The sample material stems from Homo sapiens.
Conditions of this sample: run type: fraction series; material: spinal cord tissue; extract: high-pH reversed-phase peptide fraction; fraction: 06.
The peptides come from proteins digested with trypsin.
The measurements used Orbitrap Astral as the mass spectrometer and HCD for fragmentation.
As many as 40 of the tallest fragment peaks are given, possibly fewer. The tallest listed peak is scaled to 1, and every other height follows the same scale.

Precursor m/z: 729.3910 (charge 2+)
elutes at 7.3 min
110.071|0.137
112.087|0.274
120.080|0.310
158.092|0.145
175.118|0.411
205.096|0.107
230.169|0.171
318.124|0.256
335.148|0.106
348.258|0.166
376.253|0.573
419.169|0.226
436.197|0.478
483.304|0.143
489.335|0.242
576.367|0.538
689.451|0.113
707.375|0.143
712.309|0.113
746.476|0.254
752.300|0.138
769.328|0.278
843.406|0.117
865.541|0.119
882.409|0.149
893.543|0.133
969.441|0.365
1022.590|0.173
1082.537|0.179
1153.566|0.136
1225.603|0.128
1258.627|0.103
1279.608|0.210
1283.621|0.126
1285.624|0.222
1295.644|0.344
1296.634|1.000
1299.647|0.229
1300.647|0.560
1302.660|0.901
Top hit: [TMTpro]-ALSIGFETC[Carbamidomethyl]R
Conf.: 99%
Elemental formula: C57[13C]7H105N15[15N]2O19S; Calculated mass: 1456.7669 Da; Explained intensity: 56%; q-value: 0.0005; Taxon: Homo sapiens; Stretches of unproven order: none
Peak identities: R-NH3 immonium at 112.087 | F immonium at 120.080 | y1-NH3+ at 158.092 | y1+ at 175.118 | GF internal at 205.096 | y2-NH3+ at 318.124 | y2+ at 335.148 | a1+ at 348.258 | b1+ at 376.253 | y3-NH3+ at 419.169 | y3+ at 436.197 | b2+ at 489.335 | b3+ at 576.367 | b4+ at 689.451 | y5+ at 712.309 | b5+ at 746.476 | y6-NH3+ at 752.300 | y6+ at 769.328 | a6+ at 865.541 | y7+ at 882.409 | b6+ at 893.543 | y8+ at 969.441 | b7+ at 1022.590 | y9+ at 1082.537